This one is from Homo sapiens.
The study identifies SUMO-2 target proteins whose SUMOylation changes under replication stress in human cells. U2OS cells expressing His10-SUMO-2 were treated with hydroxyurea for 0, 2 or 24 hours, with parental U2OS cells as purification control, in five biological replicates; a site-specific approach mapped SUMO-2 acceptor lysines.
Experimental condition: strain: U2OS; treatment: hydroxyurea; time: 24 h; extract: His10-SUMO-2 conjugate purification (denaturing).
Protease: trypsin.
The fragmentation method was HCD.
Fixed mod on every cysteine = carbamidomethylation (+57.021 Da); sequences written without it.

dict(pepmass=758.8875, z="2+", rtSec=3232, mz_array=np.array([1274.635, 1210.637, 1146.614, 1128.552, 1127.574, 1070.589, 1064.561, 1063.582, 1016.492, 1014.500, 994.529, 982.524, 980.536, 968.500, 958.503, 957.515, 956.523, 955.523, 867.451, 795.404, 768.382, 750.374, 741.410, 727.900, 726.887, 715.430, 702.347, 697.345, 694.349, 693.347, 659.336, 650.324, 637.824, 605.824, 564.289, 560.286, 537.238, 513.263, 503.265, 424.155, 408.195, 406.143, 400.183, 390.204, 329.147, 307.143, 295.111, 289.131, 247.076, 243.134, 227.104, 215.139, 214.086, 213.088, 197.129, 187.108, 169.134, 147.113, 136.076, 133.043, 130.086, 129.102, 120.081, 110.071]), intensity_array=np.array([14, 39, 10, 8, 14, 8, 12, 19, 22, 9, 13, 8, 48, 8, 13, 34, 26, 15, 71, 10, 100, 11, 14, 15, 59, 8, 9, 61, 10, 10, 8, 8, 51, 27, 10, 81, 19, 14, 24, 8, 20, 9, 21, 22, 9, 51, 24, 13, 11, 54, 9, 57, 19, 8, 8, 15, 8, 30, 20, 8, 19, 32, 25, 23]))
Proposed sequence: LEFM[+15.9949]LVAHGPVCK - 99%
Calculated monoisotopic mass: 1515.7578 Da; Error: +1.7 ppm; Backbone bonds with an ion: 11 of 12; Measured neutral mass: 1515.760 Da
Identified fragments: 147.113 -> y1, 307.143 -> y2, 503.265 -> y4, 560.286 -> y5, 697.345 -> y6, 768.382 -> y7, 867.451 -> y8, 980.536 -> y9, 1127.574 -> y10, 564.289 -> y10++, 1274.635 -> y11, 637.824 -> y11++, 702.347 -> y12++, 243.134 -> b2, 390.204 -> b3, 537.238 -> b4, 650.324 -> b5, 1014.500 -> b9, 1210.637 -> b11, 605.824 -> b11++, 129.102 -> y1-H2O, 130.086 -> y1-NH3, 289.131 -> y2-H2O, 215.139 -> a2, 726.887 -> p-CH4SO++, 750.374 -> p-NH3++, 169.134 -> int PV-CO, 197.129 -> int PV, 295.111 -> int FM[+15.9949], 406.143 -> int EFM[+15.9949]-H2O, 408.195 -> int FM[+15.9949]L, 424.155 -> int EFM[+15.9949], 110.071 -> Imm-H, 120.081 -> Imm-F, 133.043 -> Imm-C(cam)